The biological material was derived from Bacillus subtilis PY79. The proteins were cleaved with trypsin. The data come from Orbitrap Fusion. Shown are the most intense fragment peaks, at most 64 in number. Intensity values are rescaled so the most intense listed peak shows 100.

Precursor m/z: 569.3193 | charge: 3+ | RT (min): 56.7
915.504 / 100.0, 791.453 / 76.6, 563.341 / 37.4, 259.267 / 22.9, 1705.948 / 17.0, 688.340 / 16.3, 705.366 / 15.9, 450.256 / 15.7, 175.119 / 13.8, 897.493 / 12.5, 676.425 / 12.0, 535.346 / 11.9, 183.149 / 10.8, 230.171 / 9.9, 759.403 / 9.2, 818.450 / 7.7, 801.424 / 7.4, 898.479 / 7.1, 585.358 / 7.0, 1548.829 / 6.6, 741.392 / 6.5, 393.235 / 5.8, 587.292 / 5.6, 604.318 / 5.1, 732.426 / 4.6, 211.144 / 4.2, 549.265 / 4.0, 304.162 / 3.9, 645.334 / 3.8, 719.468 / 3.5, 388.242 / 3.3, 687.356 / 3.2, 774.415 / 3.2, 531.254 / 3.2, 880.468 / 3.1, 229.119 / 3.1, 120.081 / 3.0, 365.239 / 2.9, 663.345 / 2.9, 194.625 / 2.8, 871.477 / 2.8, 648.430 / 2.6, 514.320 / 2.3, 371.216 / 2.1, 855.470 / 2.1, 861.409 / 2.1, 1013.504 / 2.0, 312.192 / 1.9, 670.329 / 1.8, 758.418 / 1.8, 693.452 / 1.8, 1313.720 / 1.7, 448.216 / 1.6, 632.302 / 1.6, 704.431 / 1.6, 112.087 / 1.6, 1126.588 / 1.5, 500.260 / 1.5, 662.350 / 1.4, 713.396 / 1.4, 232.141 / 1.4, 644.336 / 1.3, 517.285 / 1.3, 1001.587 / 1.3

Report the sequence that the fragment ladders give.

The neutral mass calculated from the precursor m/z 569.3193 and charge 3+ is 1704.936 Da.

y ions: C-terminus first, starting mass water plus a proton (19.018):
y1 175.119: +156.101 = R
y3 388.242: +213.123 = a gap (could be G + R, or N + V, in either order)
y4 517.285: +129.043 = E
y5 604.318: +87.033 = S
y6 705.366: +101.048 = T
y7 818.450: +113.084 = L/I
y8 915.504: +97.054 = P
y 1313.720: +398.216 = a stretch of undetermined residues
The whole peptide (MH+) lies 392.22 above the last y ion, matching Y with the terminal +229.16

b ions read from the N-terminal end; the starting point is a proton (1.007):
b1 393.235: +392.228 = Y with the terminal +229.16
b2 450.256: +57.021 = G
b3 563.341: +113.085 = L/I
b4 676.425: +113.084 = L/I
b5 791.453: +115.028 = D
b7 1001.587: +210.134 = a gap (could be L/I + P, in either order)

So far the sequence reads (tmt)-YGLLDPLTSE[213.123 Da]R, with masses in place of the unread parts. Mass does not tell L from I, so L stands for either.

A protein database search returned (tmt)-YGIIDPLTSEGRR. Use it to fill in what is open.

213.123: GR, 213.123 by calculation
Peptide mass: 1704.936 Da (calculated).

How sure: 99%
Fragment matches: 915.504 = y8, 791.453 = b5, 563.341 = b3, 1705.948 = precursor, 688.340 = y6-NH3, 705.366 = y6, 450.256 = b2, 175.119 = y1, 897.493 = y8-H2O, 676.425 = b4, 535.346 = a3, 183.149 = internal PL-CO, 230.171 = whole tag, 818.450 = y7, 801.424 = y7-NH3, 898.479 = y8-NH3, 393.235 = b1, 587.292 = y5-NH3, 604.318 = y5, 211.144 = internal PL, 388.242 = y3, 687.356 = y6-H2O, 229.119 = internal ID, 365.239 = a1, 194.625 = y3^2, 648.430 = a4, 371.216 = y3-NH3, 1013.504 = y9-NH3, 312.192 = internal PLT, 1313.720 = y12, 112.087 = immonium R-NH3, 1126.588 = y10-NH3, 500.260 = y4-NH3, 517.285 = y4, 1001.587 = b7